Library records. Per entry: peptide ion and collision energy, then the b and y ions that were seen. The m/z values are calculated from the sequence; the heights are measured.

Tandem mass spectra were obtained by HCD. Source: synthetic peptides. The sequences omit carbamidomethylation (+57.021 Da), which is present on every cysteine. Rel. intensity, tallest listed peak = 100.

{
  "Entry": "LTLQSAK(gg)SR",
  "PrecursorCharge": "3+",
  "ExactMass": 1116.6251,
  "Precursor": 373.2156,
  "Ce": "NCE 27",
  "data": {"175.1190": [6, "y1"], "215.1390": [40, "b2"], "252.6481": [3, "y3++"], "262.1510": [30, "y2"], "288.1666": [4, "y4++"], "331.6826": [5, "y5++"], "395.7119": [11, "y6++"], "452.2540": [9, "y7++"], "456.2816": [3, "b4"], "502.7778": [5, "y8++"], "504.2889": [41, "y3"], "543.3137": [2, "b5"], "575.3260": [25, "y4"], "662.3580": [100, "y5"], "790.4166": [45, "y6"]}
}

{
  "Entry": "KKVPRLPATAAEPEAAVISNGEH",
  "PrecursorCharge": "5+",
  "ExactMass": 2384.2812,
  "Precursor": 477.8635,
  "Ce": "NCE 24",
  "data": {"129.1022": [10, "b2++"], "156.0768": [22, "y1"], "228.5955": [2, "y4++"], "257.1972": [1, "b2"], "272.1115": [11, "y5++"], "285.1194": [2, "y2"], "328.6536": [13, "y6++"], "331.2186": [2, "b9+++"], "342.1408": [12, "y3"], "354.8976": [5, "b10+++"], "378.1878": [3, "y7++"], "378.5766": [5, "b11+++"], "421.5908": [17, "b12+++"], "445.8004": [6, "b8++"], "453.9417": [4, "b13+++"], "456.1837": [26, "y4"], "496.3242": [15, "b9++"], "496.9559": [17, "b14+++"], "520.6350": [43, "b15+++"], "531.8428": [77, "b10++"], "543.2158": [100, "y5"], "544.3140": [30, "b16+++"], "562.2725": [82, "y11++"], "567.3613": [98, "b11++"], "577.3369": [4, "b17+++"], "626.7938": [2, "y12++"], "631.8826": [71, "b12++"], "656.2998": [35, "y6"], "680.4090": [3, "b13++"], "744.9303": [20, "b14++"], "755.3682": [9, "y7"], "780.4489": [20, "b15++"], "815.9674": [41, "b16++"], "826.4053": [5, "y8"], "865.5016": [6, "b17++"], "897.4424": [7, "y9"], "1026.4851": [2, "y10"], "1262.7579": [1, "b12"]}
}

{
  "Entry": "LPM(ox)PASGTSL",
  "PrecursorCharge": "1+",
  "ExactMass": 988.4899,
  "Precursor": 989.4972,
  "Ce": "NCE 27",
  "data": {"211.1441": [3, "b2"], "358.1795": [6, "b3"], "455.2323": [3, "b4"], "464.2351": [3, "y5"], "526.2694": [25, "b5"], "535.2722": [1, "y6"], "613.3014": [13, "b6"], "632.3250": [100, "y7"], "670.3229": [8, "b7"], "771.3705": [15, "b8"], "779.3604": [18, "y8"], "858.4026": [14, "b9"], "876.4131": [27, "y9"]}
}

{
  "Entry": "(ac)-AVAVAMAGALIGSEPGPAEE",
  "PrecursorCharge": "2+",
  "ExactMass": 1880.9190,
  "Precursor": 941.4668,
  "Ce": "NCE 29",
  "data": {"213.1234": [2, "b2"], "277.1030": [2, "y2"], "284.1605": [12, "b3"], "383.2289": [18, "b4"], "445.1929": [9, "y4"], "454.2660": [33, "b5"], "502.2144": [3, "y5"], "585.3065": [20, "b6"], "599.2672": [100, "y6"], "656.3436": [20, "b7"], "713.3651": [28, "b8"], "728.3098": [4, "y7"], "784.4022": [47, "b9"], "815.3417": [2, "y8"], "872.3632": [6, "y9"], "897.4863": [25, "b10"], "985.4473": [6, "y10"], "1010.5703": [10, "b11"], "1067.5918": [2, "b12"], "1098.5314": [2, "y11"], "1226.5900": [3, "y13"]}
}

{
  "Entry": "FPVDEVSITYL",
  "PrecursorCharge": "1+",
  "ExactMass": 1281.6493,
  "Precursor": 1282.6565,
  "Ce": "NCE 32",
  "data": {"245.1284": [38, "b2"], "295.1652": [8, "y2"], "344.1969": [27, "b3"], "396.2129": [3, "y3"], "459.2238": [71, "b4"], "588.2664": [100, "b5"], "687.3348": [58, "b6"], "774.3668": [34, "b7"], "887.4509": [6, "b8"], "988.4986": [5, "b9"]}
}

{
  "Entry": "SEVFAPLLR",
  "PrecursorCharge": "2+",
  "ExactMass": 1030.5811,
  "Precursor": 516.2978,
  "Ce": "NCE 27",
  "data": {"175.1190": [3, "y1"], "217.0819": [82, "b2"], "249.6736": [3, "y4++"], "285.1921": [2, "y5++"], "288.2030": [1, "y2"], "316.1503": [26, "b3"], "358.7263": [1, "y6++"], "401.2871": [1, "y3"], "408.2605": [3, "y7++"], "463.2187": [3, "b4"], "498.3398": [46, "y4"], "534.2559": [2, "b5"], "569.3770": [51, "y5"], "716.4454": [100, "y6"], "815.5138": [49, "y7"]}
}

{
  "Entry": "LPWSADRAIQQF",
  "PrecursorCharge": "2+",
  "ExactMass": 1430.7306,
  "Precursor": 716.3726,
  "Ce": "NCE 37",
  "data": {"166.0863": [31, "y1"], "211.1441": [37, "b2"], "294.1448": [10, "y2"], "413.7140": [4, "b7++"], "422.2034": [4, "y3"], "439.2299": [1, "y7++"], "449.2325": [9, "b8++"], "505.7745": [1, "b9++"], "518.2645": [1, "y9++"], "555.2925": [2, "b5"], "569.8038": [1, "b10++"], "659.8306": [2, "y11++"], "762.4257": [25, "y6"], "826.4206": [22, "b7"], "877.4526": [13, "y7"], "897.4577": [20, "b8"], "948.4897": [25, "y8"], "1010.5418": [8, "b9"], "1035.5217": [100, "y9"], "1138.6003": [10, "b10"], "1221.6011": [79, "y10"], "1266.6589": [2, "b11"], "1318.6538": [13, "y11"]}
}

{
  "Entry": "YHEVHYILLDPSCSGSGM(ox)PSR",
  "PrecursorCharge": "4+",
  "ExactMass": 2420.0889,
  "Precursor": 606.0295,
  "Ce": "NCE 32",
  "data": {"175.1190": [7, "y1"], "180.1055": [3, "y3++"], "262.1510": [1, "y2"], "301.1295": [13, "b2"], "325.6500": [1, "y6++"], "333.6534": [5, "b5++"], "354.1607": [2, "y7++"], "359.2037": [33, "y3"], "397.6767": [3, "y8++"], "415.1850": [17, "b6++"], "430.1721": [4, "b3"], "471.7271": [23, "b7++"], "477.6920": [4, "y9++"], "489.9138": [3, "b12+++"], "506.2391": [6, "y4"], "528.2691": [38, "b8++"], "543.2573": [1, "b13+++"], "563.2606": [20, "y5"], "569.7344": [3, "y11++"], "584.8111": [13, "b9++"], "642.3246": [100, "b10++"], "650.2927": [14, "y6"], "666.2994": [10, "b5"], "690.8510": [6, "b11++"], "707.3141": [28, "y7"], "734.3670": [4, "b12++"], "794.3461": [28, "y8"], "814.3823": [1, "b13++"], "829.3628": [12, "b6"], "886.4091": [1, "b15++"], "942.4468": [14, "b7"], "954.3768": [6, "y9"], "1055.5309": [11, "b8"], "1168.6150": [8, "b9"], "1283.6418": [11, "b10"]}
}

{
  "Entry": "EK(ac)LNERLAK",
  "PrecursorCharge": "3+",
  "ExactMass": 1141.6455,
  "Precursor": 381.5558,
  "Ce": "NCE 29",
  "data": {"147.1128": [25, "y1"], "218.1499": [8, "y2"], "244.1712": [4, "y4++"], "300.1554": [4, "b2"], "308.6925": [10, "y5++"], "331.2340": [3, "y3"], "365.7140": [70, "y6++"], "422.2560": [100, "y7++"], "487.3351": [9, "y4"], "507.3087": [8, "y8++"], "616.3777": [18, "y5"], "730.4206": [38, "y6"], "843.5047": [3, "y7"]}
}

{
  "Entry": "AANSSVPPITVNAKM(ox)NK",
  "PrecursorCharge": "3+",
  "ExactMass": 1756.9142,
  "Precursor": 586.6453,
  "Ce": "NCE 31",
  "data": {"143.0815": [6, "b2"], "257.1244": [3, "b3"], "261.1557": [1, "y2"], "344.1565": [2, "b4"], "408.1911": [1, "y3"], "461.2448": [1, "y8++"], "566.3132": [7, "y10++"], "607.3232": [1, "y5"], "614.8395": [100, "y11++"], "664.3738": [5, "y12++"], "707.8898": [2, "y13++"], "721.3661": [4, "y6"], "751.4058": [2, "y14++"], "820.4346": [2, "y7"], "921.4822": [4, "y8"], "1034.5663": [1, "y9"], "1131.6190": [5, "y10"], "1228.6719": [6, "y11"]}
}